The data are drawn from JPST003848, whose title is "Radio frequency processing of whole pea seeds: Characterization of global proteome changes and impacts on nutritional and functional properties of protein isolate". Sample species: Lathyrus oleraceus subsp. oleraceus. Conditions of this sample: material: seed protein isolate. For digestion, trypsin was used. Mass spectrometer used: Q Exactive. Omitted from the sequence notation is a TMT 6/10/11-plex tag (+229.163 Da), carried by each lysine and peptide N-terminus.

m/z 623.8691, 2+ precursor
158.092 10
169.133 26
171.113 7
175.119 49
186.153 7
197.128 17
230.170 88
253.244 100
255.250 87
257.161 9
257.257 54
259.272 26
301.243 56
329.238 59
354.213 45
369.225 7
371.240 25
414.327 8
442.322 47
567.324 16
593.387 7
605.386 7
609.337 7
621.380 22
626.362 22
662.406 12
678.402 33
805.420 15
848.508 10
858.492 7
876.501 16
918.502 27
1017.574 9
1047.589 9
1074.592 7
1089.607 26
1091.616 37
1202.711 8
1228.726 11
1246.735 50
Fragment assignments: none
Shortlist: unidentified
Neutral mass: 1245.724 Da